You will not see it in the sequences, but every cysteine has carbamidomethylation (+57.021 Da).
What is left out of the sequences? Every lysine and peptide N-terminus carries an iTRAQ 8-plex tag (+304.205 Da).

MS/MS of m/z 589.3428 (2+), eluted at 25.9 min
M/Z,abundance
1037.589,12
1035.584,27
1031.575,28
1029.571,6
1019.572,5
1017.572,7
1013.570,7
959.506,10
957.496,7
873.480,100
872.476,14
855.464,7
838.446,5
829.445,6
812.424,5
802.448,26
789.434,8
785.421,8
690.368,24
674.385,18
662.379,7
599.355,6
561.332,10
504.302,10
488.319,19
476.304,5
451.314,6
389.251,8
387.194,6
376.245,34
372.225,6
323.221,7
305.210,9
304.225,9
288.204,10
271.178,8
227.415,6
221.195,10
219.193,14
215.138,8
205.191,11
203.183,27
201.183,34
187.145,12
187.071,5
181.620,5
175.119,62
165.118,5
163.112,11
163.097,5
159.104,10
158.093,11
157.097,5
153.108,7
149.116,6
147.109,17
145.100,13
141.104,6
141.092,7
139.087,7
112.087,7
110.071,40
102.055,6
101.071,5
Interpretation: AQGEVTIR
Confidence: almost certain
Matched intensity: 37%; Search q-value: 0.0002; Precursor neutral mass: 1176.671 Da; Residues whose order the peaks leave open: none
Assignments:
175.119  y1 +R
288.204  y2 +I
389.251  y3 +T
488.319  y4 +V
674.385  y6 +GE
802.448  y7 +Q
376.245  b1 +A
504.302  b2 +Q
561.332  b3 +G
690.368  b4 +E
789.434  b5 +V
158.093  y1-NH3
271.178  y2-NH3
372.225  y3-NH3
599.355  y5-H2O
785.421  y7-NH3
872.476  b6-H2O
662.379  a4
101.071  immonium Q
102.055  immonium E
112.087  immonium R-NH3
305.210  whole tag

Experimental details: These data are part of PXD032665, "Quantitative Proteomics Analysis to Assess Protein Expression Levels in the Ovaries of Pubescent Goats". This one is from Capra hircus. The sample: strain: Anhui white goat; material: ovary; itraq mix: prepubertal and pubertal ovaries. The protease used was trypsin. MS used: Q Exactive HF.